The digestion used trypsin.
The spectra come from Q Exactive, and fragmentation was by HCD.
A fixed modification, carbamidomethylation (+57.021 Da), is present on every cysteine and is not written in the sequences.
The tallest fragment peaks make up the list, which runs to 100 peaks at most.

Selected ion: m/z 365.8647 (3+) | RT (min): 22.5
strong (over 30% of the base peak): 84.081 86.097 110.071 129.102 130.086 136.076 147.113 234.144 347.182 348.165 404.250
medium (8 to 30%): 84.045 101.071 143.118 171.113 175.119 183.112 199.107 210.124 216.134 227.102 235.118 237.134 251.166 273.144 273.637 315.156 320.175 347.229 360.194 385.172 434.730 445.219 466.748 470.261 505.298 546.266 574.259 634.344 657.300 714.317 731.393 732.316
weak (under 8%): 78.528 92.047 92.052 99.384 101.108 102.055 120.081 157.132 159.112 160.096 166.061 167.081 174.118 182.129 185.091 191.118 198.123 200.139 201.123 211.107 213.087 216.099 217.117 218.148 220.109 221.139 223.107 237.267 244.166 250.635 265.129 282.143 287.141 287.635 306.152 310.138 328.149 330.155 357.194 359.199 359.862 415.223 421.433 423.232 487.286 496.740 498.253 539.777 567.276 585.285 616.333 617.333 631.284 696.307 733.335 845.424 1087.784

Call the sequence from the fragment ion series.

In neutral form, the 3+ precursor at m/z 365.8647 has a mass of 1094.572 Da.

For the y series, read from the C-terminus and start from water plus a proton (19.018):
y1 147.113: +128.095 = K
y2 234.144: +87.031 = S
y3 347.229: +113.085 = L/I
y4 404.250: +57.021 = G
y5 505.298: +101.048 = T
y6 634.344: +129.046 = E
y7 731.393: +97.049 = P
MH+ exceeds the last y ion by 364.19, corresponding to a stretch of undetermined residues

These steps get as far as [gap 364.19]PETGLSK, leaving the gaps open. Each L may be isoleucine.

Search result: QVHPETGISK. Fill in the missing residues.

QVH accounts for the 364.19 gap (calc. 364.186).
The peptide's calculated mass is 1094.572 Da.

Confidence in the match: 0.99
Ion assignments: imm. E-H2O = 84.045, imm. K-NH3 = 84.081, imm. L/I = 86.097, a1+ = 101.071, imm. K = 101.108, imm. E = 102.055, imm. H = 110.071, y1-H2O+ = 129.102, y1-NH3+ = 130.086, int GI-CO = 143.118, y1+ = 147.113, int GI = 171.113, y3++ = 174.118, int IS-H2O = 183.112, int PE-CO = 199.107, a2+ = 200.139, int IS = 201.123, b2-H2O+ = 210.124, b2-NH3+ = 211.107, y2-H2O+ = 216.134, y2-NH3+ = 217.117, int PE = 227.102, y2+ = 234.144, int HP = 235.118, int VH = 237.134, b5-H2O++ = 287.141, b5-NH3++ = 287.635, int PET-H2O = 310.138, int PET = 328.149, b3-H2O+ = 347.182, y3+ = 347.229, b3-NH3+ = 348.165, y7-H2O++ = 357.194, prec-H2O+++ = 359.862, prec-NH3+++ = 360.194, int PETG = 385.172, y4+ = 404.250, y8++ = 434.730, b4-NH3+ = 445.219, y5-H2O+ = 487.286, int PETGI = 498.253, y5+ = 505.298, b5-NH3+ = 574.259, int PETGIS = 585.285, y6-H2O+ = 616.333, y6+ = 634.344, y7+ = 731.393